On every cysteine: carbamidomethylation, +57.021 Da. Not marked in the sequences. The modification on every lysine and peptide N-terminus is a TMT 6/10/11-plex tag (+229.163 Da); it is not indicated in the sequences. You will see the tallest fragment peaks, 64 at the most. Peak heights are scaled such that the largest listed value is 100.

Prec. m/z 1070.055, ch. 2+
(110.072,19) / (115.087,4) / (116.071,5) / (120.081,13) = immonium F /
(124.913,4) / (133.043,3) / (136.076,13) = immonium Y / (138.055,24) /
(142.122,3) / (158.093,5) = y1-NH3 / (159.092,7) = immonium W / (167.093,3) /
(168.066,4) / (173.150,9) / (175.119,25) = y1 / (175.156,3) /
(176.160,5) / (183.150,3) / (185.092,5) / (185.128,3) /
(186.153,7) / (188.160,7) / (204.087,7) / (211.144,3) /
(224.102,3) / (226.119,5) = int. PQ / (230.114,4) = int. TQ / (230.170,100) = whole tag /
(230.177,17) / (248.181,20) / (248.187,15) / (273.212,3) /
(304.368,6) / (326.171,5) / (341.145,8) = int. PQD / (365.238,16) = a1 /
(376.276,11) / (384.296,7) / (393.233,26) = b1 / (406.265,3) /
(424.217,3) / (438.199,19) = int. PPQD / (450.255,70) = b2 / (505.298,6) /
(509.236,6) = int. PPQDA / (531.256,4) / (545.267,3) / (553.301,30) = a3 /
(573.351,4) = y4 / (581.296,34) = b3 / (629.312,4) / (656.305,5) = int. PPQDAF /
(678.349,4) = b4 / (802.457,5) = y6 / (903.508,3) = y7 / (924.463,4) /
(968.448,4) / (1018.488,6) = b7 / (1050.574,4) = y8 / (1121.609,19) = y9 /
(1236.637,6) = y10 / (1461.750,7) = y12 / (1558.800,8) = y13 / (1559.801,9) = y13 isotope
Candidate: YGMPPQDAFTTQWLVR, 0.99
Modified residues: only the fixed ones
Elemental formula: C96[13C]4H148N23[15N]O26S
Theoretical neutral mass: 2138.0822 Da
Bonds covered: 11 of 15
Taxon: Homo sapiens
Measured neutral mass: 2138.095 Da
Order not shown by the fragments: P5-Q6, T11-Q12, W13-V15

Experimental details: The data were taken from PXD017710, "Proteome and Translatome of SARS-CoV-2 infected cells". Sample species: Homo sapiens. Sample details: run type: fraction series; material: cells; fraction: 6. The enzyme used for digestion was trypsin. Spectra from Q Exactive HF, fragmentation method HCD.